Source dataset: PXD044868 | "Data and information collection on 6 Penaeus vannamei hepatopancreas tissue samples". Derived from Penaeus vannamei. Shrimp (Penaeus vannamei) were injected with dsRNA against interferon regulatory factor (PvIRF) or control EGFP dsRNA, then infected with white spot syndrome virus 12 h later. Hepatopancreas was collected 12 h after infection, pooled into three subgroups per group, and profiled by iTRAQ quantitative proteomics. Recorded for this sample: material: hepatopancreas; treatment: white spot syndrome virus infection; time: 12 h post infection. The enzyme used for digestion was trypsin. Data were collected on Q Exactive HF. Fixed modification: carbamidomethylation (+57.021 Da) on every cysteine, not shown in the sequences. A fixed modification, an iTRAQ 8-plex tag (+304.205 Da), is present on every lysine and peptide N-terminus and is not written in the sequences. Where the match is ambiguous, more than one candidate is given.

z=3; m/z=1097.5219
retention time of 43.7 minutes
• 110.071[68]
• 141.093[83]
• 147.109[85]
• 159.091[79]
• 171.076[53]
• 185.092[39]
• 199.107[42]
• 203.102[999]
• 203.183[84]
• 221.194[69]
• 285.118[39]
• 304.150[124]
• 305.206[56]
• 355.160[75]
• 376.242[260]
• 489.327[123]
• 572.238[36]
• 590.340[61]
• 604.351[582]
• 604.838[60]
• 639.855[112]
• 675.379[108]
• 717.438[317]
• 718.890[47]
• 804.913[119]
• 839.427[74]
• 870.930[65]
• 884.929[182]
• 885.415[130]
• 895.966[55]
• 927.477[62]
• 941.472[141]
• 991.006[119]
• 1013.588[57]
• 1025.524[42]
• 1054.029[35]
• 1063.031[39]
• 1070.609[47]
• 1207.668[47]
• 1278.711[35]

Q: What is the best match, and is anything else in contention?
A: AIDIPAQGHAASGDCIVSGWGTTSEGGSTPS - confident

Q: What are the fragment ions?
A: {"Imm-H": 110.071, "Imm-W": 159.091, "y2-H2O": 185.092, "int TP": 199.107, "y2": 203.102, "y3": 304.150, "b2": 489.327, "b3": 604.351, "b10++": 639.855, "b11++": 675.379, "b4": 717.438, "b12++": 718.890, "b14++": 804.913, "b15++": 884.929, "b16++": 941.472, "b17++": 991.006, "b7": 1013.588, "b18-H2O++": 1025.524, "b19-H2O++": 1054.029, "b19++": 1063.031, "b8": 1070.609, "b9": 1207.668, "b10": 1278.711}

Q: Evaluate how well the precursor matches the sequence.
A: The expected m/z is 1097.5227, making the error -0.8 ppm.

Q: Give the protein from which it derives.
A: Trypsin (C7M84_012957, A0A3R7M720), residues 144 to 174 (not unique: other genes encoding it, 5).

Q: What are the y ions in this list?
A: y2 and y3.

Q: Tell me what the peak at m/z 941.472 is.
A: What appears at m/z 941.472 is b16++, namely the first 16 residues (AIDIPAQGHAASGDCI), charge 2+.